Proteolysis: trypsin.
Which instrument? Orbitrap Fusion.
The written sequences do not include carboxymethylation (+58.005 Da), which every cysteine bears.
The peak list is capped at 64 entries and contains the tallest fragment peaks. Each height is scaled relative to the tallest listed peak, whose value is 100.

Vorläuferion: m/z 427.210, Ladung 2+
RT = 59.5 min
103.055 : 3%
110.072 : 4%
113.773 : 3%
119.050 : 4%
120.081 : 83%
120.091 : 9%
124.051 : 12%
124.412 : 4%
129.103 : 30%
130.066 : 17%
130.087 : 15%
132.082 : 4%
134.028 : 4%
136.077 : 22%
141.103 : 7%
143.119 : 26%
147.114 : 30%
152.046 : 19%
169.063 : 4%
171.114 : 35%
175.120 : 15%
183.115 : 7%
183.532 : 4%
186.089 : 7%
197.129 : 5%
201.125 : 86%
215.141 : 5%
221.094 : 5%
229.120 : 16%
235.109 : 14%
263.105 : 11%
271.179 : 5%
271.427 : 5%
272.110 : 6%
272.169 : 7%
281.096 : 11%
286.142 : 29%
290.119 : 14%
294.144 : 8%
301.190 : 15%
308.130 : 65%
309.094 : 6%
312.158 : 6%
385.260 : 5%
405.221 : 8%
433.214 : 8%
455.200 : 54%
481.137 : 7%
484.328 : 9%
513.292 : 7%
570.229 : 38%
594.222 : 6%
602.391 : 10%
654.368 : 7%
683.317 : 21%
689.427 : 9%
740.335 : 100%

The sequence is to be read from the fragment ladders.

A precursor at m/z 427.210 with charge 2+ means a neutral mass of 852.405 Da.

y ions: C-terminus first, starting mass water plus a proton (19.018):
y1 147.114: +128.096 = K
y2 308.130: +161.016 = C(+58.01)
y3 455.200: +147.070 = F
y4 570.229: +115.029 = D
y5 683.317: +113.088 = L/I
y6 740.335: +57.018 = G
End of the y ladder to MH+: 113.08 = L/I

IGLDFCK is the matched peptide, and its calculated mass is 852.405 Da. Telling L from I takes more than these masses.

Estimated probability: 99%
Fragment ions: immonium F at 120.081 | y1-H2O at 129.103 | y1-NH3 at 130.087 | a2 at 143.119 | y1 at 147.114 | b2 at 171.114 | int LD-CO at 201.125 | int LD at 229.120 | int DF-CO at 235.109 | int DF at 263.105 | int FC-CO at 281.096 | int GLD at 286.142 | y2-H2O at 290.119 | y2 at 308.130 | int FC at 309.094 | int GLDF at 433.214 | y3 at 455.200 | y4 at 570.229 | y5 at 683.317 | y6 at 740.335